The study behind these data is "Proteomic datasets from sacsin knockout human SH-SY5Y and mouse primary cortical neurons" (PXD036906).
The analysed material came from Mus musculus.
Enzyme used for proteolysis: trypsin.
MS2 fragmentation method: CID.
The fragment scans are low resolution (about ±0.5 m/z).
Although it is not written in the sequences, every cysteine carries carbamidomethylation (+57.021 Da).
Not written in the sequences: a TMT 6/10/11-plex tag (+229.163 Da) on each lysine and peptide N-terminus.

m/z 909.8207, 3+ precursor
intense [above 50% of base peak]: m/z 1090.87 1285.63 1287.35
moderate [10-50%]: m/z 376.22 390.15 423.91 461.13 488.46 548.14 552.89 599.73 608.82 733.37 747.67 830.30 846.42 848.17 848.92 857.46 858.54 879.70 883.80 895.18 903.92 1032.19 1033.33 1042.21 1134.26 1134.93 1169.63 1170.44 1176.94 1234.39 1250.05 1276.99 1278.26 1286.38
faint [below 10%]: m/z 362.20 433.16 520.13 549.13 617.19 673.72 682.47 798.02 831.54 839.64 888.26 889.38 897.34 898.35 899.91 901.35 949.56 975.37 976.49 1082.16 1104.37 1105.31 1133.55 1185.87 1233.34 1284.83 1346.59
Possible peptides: {"CASPGQSDTTFLEEELKK": "high"}
Modifications: only the fixed ones; Chemical formula: C110[13C]12H198N25[15N]3O39S; Calculated monoisotopic mass: 2726.4405 Da; Bond coverage: 14 of 17; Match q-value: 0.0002; Protein match: Glucose 1,6-bisphosphate synthase (Pgm2l1, Q8CAA7); Precursor neutral mass: 2726.440 Da; Order not shown by the fragments: G5-Q6, S7-D8, L12-E13
Peaks accounted for:
mz,ion
1090.87,y15^2+
1176.94,b17^2+
848.92,y10^2+
548.14,b3
903.92,precursor-18^3+
1169.63,y17^2+
733.37,y2
552.89,y5^2+
1234.39,b10
1134.26,y16^2+
830.30,b6
376.22,y1
461.13,b2
747.67,b12^2+ or y8^2+
488.46,y4^2+
390.15,b1
1042.21,y14^2+
608.82,b10-18^2+
846.42,y3
423.91,y3^2+
549.13,b3 isotope
949.56,y12^2+
520.13,a3
798.02,y9^2+
1133.55,b9
673.72,y7^2+
362.20,a1
1346.59,y7
433.16,a2